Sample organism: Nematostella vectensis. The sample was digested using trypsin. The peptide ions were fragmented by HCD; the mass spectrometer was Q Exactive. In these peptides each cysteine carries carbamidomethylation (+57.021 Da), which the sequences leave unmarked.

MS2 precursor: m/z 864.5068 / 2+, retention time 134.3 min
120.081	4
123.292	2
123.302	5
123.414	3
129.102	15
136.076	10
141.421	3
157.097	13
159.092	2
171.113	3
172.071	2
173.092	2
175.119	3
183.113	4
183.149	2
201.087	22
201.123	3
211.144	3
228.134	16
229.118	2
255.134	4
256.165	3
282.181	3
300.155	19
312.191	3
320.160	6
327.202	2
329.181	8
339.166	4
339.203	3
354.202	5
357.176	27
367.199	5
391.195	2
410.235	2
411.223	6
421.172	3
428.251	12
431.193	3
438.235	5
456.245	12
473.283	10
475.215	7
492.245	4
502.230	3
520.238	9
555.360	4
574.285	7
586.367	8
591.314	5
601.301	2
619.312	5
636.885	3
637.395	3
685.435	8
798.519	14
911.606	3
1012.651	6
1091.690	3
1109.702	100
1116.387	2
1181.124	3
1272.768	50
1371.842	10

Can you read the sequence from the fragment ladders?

With a charge of 2+, the precursor at m/z 864.5068 amounts to 1726.999 Da as a neutral molecule.

y ladder from the C-terminus, baseline water + proton = 19.018:
y1 175.119: +156.101 = R
y? 473.283: +298.164 = a gap, left open
y? 586.367: +113.084 = L/I
y? 685.435: +99.068 = V
y? 798.519: +113.084 = L/I
y? 911.606: +113.087 = L/I
y? 1012.651: +101.045 = T
y? 1109.702: +97.051 = P
y? 1272.768: +163.066 = Y
y? 1371.842: +99.074 = V
From the final y ion to the full peptide (MH+): 356.16 = a gap, left open

The b ions, taken from the N-terminus, build up from a proton (1.007):
b? 157.097: +156.090 = a gap, perhaps R, or G + V
b? 228.134: +71.037 = A
b? 357.176: +129.042 = E
b? 456.245: +99.069 = V
b? 619.312: +163.067 = Y

What the steps support is <156.090>AEVYPTLLVL<298.164>R; they leave the rest open. I and L are not distinguished.

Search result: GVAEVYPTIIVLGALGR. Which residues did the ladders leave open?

156.090 Da is GV, whose residues add up to 156.090.
298.164 Da is GALG, whose residues add up to 298.164.
Total: 1726.998 Da calculated, 1726.999 Da from the precursor.

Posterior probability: 99%
Ions assigned:
a2 129.10
Imm-Y 136.08
b2 157.10
internal-VA 171.11
internal-AE-CO 173.09
y1 175.12
internal-AE 201.09
internal-EV-CO 201.12
b3 228.13
internal-EV 229.12
internal-VAE 300.16
internal-PTI 312.19
a4 329.18
b4-H2O 339.17
b4 357.18
a5 428.25
b5-H2O 438.24
b5 456.25
y5 473.28
y11^2 555.36
y6 586.37
a6 591.31
b6-H2O 601.30
b6 619.31
y12^2 636.89
y7 685.44
y8 798.52
y9 911.61
y10 1012.65
y11-H2O 1091.69
y11 1109.70
y12 1272.77
y13 1371.84